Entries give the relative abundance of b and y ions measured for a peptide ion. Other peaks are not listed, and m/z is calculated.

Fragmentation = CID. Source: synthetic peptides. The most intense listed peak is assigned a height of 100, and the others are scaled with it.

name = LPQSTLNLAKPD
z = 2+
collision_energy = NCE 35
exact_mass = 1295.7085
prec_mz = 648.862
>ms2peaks
[211.144 3] [b2]
[231.098 59] [y2]
[339.203 2] [b3]
[359.193 23] [y3]
[426.235 4] [b4]
[430.230 10] [y4]
[479.764 1] [y9^2+]
[527.282 7] [b5]
[543.314 14] [y5]
[582.343 15] [b11^2+]
[592.320 77] [y11^2+]
[640.366 36] [b6]
[657.357 8] [y6]
[754.409 8] [b7]
[770.441 13] [y7]
[867.493 12] [b8]
[871.488 9] [y8]
[938.531 40] [b9]
[958.520 17] [y9]
[1066.625 100] [b10]
[1086.579 6] [y10]
[1183.632 1] [y11]
END

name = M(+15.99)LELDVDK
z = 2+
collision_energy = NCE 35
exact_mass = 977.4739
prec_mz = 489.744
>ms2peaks
[147.113 2] [y1]
[261.127 30] [b2]
[262.140 13] [y2]
[361.208 18] [y3]
[390.169 25] [b3]
[476.235 17] [y4]
[503.253 3] [b4]
[589.319 50] [y5]
[618.280 10] [b5]
[717.349 5] [b6]
[718.362 100] [y6]
[831.446 10] [y7]
[832.376 10] [b7]
END

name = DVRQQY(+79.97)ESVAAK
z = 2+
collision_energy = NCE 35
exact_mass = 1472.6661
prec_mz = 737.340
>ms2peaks
[218.150 2] [y2]
[289.187 7] [y3]
[371.204 3] [b3]
[388.255 1] [y4]
[475.287 5] [y5]
[499.262 2] [b4]
[543.716 3] [b8^2+]
[593.250 2] [b9^2+]
[604.330 1] [y6]
[627.321 3] [b5]
[628.769 4] [b10^2+]
[630.293 9] [y10^2+]
[664.288 1] [b11^2+]
[679.827 100] [y11^2+]
[847.360 2] [y7]
[870.351 2] [b6]
[999.393 6] [b7]
[1086.425 9] [b8]
[1185.494 9] [b9]
[1256.531 12] [b10]
[1327.568 13] [b11]
END

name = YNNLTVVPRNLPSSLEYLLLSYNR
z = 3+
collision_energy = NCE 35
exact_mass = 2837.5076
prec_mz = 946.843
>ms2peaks
[278.114 2] [b2]
[289.162 2] [y2]
[392.156 4] [b3]
[452.225 21] [y3]
[505.241 5] [b4]
[521.290 2] [y8^2+]
[539.257 68] [y4]
[606.288 2] [b5]
[642.353 5] [y10^2+]
[652.341 44] [y5]
[685.869 1] [y11^2+]
[705.357 3] [b6]
[734.899 1] [b13^2+]
[765.425 27] [y6]
[778.415 8] [b14^2+]
[804.425 5] [b7]
[834.957 5] [b15^2+]
[878.509 11] [y7]
[891.475 5] [y15^2+]
[899.478 15] [b16^2+]
[901.478 1] [b8]
[969.526 1] [y16^2+]
[981.010 13] [b17^2+]
[1018.052 62] [y17^2+]
[1037.552 40] [b18^2+]
[1041.573 13] [y8]
[1067.586 51] [y18^2+]
[1094.094 67] [b19^2+]
[1117.121 25] [y19^2+]
[1150.636 100] [b20^2+]
[1167.644 67] [y20^2+]
[1170.615 11] [y9]
[1171.622 7] [b10]
[1194.152 60] [b21^2+]
[1224.187 13] [y21^2+]
[1275.684 6] [b22^2+]
[1281.208 14] [y22^2+]
[1283.699 2] [y10]
[1284.706 8] [b11]
[1332.705 7] [b23^2+]
[1370.731 2] [y11]
[1554.816 6] [y13]
[1555.823 4] [b14]
END

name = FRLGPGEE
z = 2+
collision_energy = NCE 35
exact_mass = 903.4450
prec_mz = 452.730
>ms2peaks
[148.060 29] [y1]
[277.103 4] [y2]
[286.171 2] [b5^2+]
[304.177 48] [b2]
[314.682 5] [b6^2+]
[334.124 3] [y3]
[379.203 63] [b7^2+]
[417.261 16] [b3]
[431.177 43] [y4]
[474.282 31] [b4]
[488.199 12] [y5]
[571.335 23] [b5]
[601.283 55] [y6]
[628.357 17] [b6]
[757.384 100] [y7]
END

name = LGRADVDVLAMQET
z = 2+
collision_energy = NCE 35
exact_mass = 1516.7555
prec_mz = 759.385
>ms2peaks
[249.108 1] [y2]
[377.167 9] [y3]
[398.251 1] [b4]
[470.267 2] [b9^2+]
[505.785 12] [b10^2+]
[508.207 16] [y4]
[513.278 5] [b5]
[571.305 8] [b11^2+]
[579.244 18] [y5]
[612.346 10] [b6]
[635.335 22] [b12^2+]
[674.332 4] [y12^2+]
[692.328 24] [y6]
[699.856 100] [b13^2+]
[702.843 1] [y13^2+]
[727.373 12] [b7]
[791.397 5] [y7]
[826.442 40] [b8]
[906.424 5] [y8]
[939.526 62] [b9]
[1005.492 4] [y9]
[1010.563 57] [b10]
[1141.603 47] [b11]
[1269.662 16] [b12]
END